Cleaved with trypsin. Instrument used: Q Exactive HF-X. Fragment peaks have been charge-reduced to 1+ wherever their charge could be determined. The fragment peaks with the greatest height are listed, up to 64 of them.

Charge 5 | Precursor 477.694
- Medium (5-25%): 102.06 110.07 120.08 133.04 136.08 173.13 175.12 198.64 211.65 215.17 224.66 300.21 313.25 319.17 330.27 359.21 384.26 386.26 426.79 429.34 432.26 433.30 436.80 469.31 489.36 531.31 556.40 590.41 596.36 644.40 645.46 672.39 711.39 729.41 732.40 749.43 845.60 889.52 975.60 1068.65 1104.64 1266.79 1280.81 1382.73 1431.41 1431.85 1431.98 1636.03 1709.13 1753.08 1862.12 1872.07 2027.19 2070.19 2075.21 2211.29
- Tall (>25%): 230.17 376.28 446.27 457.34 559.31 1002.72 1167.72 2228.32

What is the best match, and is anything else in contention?
[TMT6plex]-HRPELIEYDK[TMT6plex]LRK[TMT6plex]
Posterior probability: 99%
Close rivals: none

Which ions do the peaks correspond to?
tag ion	230.17
y(1)	376.28
y(4)	1002.72
b(7)	1104.64
imm. Y	136.08
imm. H	110.07
y(6)	1280.81
b(9)	1382.73
y(11)	1862.12
b(4)	749.43
y(3)	645.46
y(9)	1636.03
b(6)	975.60
b(4)-NH3	732.40
imm. E	102.06